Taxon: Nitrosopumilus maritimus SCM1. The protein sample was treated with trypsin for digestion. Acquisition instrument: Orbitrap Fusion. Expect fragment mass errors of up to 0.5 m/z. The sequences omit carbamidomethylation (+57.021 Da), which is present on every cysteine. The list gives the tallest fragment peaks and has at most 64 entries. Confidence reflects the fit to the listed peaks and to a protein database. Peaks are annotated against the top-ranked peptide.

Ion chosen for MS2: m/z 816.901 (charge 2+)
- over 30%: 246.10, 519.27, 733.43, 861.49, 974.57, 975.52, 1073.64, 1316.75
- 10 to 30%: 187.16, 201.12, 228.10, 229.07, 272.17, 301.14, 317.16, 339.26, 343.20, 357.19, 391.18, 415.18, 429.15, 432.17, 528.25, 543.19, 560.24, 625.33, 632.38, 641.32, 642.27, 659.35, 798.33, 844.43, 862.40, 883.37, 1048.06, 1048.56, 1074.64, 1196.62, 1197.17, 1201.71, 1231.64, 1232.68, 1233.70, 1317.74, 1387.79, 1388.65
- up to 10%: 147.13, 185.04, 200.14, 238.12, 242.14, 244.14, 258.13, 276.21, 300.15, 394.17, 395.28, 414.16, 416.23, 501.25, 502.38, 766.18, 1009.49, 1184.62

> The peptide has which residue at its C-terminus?
Lysine, i.e. K.

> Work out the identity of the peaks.
147.13  y1
276.21  y2
391.18  y3
519.27  y4
632.38  y5
733.43  y6
861.49  y7
974.57  y8
1073.64  y9
1201.71  y10
1316.75  y11
1387.79  y12
246.10  b2
317.16  b3
432.17  b4
560.24  b5
659.35  b6
501.25  y4-H2O
844.43  y7-NH3
1184.62  y10-NH3
228.10  b2-H2O
229.07  b2-NH3
300.15  b3-NH3
414.16  b4-H2O
415.18  b4-NH3
543.19  b5-NH3
641.32  b6-H2O
642.27  b6-NH3
883.37  b8-NH3
862.40  y7 iso1
975.52  y8 iso1
1074.64  y9 iso1
1317.74  y11 iso1
1388.65  y12 iso1

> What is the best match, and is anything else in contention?
MNADQVLQTIQDEK [very strong]

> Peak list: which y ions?
y1, y2, y3, y4, y5, y6, y7, y8, y9, y10, y11 and y12.

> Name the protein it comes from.
Glutamine synthetase (Nmar_1771, A9A3W7), residues 1 to 14.